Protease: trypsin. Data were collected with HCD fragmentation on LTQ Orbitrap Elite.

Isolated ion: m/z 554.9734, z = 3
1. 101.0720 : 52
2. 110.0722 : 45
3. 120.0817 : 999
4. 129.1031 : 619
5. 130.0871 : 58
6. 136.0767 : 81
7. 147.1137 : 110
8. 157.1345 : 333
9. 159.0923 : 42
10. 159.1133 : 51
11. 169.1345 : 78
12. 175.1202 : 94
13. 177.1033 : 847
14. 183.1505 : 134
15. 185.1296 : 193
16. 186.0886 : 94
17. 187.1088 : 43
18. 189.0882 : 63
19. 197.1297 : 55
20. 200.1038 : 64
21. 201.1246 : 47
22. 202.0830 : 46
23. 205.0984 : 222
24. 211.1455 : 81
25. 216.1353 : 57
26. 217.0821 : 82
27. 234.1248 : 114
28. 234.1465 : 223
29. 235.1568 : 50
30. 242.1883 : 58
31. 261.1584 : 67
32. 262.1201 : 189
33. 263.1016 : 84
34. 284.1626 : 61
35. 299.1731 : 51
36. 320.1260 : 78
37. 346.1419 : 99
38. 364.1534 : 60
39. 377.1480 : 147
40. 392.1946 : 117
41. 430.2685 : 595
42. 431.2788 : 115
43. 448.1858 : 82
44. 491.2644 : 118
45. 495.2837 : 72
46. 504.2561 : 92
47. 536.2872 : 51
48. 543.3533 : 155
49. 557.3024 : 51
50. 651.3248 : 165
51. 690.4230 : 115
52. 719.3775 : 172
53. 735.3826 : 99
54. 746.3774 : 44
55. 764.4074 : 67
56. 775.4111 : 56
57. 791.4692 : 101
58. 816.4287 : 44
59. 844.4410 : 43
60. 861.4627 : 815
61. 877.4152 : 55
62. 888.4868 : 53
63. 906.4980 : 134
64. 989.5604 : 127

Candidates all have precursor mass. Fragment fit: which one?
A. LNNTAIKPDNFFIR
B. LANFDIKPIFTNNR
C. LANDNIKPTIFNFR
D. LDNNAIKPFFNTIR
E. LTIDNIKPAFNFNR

B
Series b and y, matched ions: 2 for A, 10 for B, 4 for C, 2 for D and 3 for E.

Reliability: almost certain, 99%
Assigned peaks: 175.1202 = y1; 504.2561 = y4; 651.3248 = y5; 764.4074 = y6; 861.4627 = y7; 989.5604 = y8; 495.2837 = y8++; 775.4111 = y13++; 185.1296 = b2; 299.1731 = b3; 844.4410 = y7-NH3; 157.1345 = a2; 377.1480 = internal NFD; 448.1858 = internal ANFD; 120.0817 = imm(F)
Apparently also in the isolation window: GFDTFLPVSK (2+), giving 147.1137 = y1; 205.0984 = b2; 234.1465 = y2; 320.1260 = b3; 430.2685 = y4; 543.3533 = y5; 690.4230 = y6; 791.4692 = y7; 906.4980 = y8